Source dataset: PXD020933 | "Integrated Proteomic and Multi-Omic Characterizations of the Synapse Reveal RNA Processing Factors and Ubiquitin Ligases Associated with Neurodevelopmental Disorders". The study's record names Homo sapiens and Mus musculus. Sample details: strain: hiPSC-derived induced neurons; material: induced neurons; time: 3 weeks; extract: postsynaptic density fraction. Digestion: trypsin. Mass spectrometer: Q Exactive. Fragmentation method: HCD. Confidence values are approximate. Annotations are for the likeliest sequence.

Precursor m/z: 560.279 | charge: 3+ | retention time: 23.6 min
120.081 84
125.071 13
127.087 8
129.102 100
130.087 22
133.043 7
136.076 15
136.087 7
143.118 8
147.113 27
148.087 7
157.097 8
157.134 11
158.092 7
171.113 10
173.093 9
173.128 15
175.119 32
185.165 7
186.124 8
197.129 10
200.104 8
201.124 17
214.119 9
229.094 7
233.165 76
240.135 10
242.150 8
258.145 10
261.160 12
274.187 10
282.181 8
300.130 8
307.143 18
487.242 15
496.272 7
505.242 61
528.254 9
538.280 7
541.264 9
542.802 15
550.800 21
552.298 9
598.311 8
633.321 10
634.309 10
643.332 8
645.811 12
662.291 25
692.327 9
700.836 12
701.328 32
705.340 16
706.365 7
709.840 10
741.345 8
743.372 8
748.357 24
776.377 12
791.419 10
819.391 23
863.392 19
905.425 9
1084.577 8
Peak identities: 147.113: y1, 307.143: y2, 505.242: y4, 748.357: y7, 863.392: y8, 645.811: y12^2+, 709.840: y13^2+, 261.160: b2, 129.102: y1-H2O, 130.087: y1-NH3, 700.836: y13-H2O^2+, 701.328: y13-NH3^2+, 233.165: a2, 197.129: int VP, 242.150: int IQ, 300.130: int QGN, 120.081: F immonium, 133.043: C(cam) immonium
Candidate sequences:
1. FIQGNQKN[Deamidated]GSVPTC[Carbamidomethyl]K [95%]
Theoretical neutral mass: 1677.8145 Da; Share of listed intensity explained: 51%; Backbone bonds with an ion: 7 of 14; Measured neutral mass: 1677.815 Da; Residues whose order the peaks leave open: F1-I2, G4-K7, G9-V11, P12-T13